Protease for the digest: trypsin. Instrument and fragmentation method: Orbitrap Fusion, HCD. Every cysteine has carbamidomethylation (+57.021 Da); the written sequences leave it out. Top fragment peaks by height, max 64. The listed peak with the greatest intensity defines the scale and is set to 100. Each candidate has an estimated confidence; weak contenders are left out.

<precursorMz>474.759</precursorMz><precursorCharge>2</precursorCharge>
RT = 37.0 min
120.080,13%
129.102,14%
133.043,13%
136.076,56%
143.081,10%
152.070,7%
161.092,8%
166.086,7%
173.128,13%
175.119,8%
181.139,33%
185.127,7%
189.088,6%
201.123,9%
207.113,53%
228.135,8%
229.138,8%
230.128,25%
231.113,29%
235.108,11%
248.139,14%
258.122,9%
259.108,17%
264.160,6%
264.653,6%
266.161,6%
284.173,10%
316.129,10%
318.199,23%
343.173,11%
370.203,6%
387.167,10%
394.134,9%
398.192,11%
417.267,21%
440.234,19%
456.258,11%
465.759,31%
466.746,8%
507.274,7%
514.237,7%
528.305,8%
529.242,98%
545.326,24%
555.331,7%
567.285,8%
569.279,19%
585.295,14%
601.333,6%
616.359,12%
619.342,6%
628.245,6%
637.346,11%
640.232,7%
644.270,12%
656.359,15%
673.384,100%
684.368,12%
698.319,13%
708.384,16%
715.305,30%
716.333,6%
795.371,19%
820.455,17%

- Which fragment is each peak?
    120.080 F immonium
  181.139 y1+
  248.139 a2+
  258.122 b2-H2O+
  259.108 b2-NH3+
  264.653 y4-NH3++
  316.129 b3-NH3+
  318.199 y2+
  387.167 b4-NH3+
  417.267 y3+
  465.759 precursor-H2O++
  514.237 b5-H2O+
  545.326 y4+
  616.359 y5+
  656.359 y6-NH3+
  673.384 y6+
  820.455 y7+

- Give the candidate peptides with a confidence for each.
  QFGAQVHR(+6) (99%)